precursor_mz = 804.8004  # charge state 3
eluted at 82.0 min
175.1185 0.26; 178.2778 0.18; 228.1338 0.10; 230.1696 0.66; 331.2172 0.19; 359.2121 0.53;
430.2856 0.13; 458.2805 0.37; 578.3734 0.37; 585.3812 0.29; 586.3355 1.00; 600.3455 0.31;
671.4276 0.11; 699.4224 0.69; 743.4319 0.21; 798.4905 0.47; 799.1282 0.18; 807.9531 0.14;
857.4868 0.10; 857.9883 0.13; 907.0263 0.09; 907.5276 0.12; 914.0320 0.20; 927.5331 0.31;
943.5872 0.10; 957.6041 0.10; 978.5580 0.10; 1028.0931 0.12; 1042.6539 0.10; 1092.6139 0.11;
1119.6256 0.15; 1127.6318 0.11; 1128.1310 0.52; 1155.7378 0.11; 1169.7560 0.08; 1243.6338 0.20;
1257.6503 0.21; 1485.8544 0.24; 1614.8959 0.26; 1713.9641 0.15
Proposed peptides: no reliable match
Observed mass: 2411.379 Da

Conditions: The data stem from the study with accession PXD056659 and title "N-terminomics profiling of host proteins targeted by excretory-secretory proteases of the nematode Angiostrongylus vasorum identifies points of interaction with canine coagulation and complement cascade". Organisms in this study: Canis lupus familiaris and Angiostrongylus vasorum. Experimental condition: material: serum; health: healthy; tmt channels: Angiostrongylus vasorum ESP-treated and PBS control, 5 dogs each; extract: post-polymer N-terminal peptides (TAILS). Enzyme used for proteolysis: trypsin. Mass spectrometer Orbitrap Fusion Lumos, fragmentation HCD.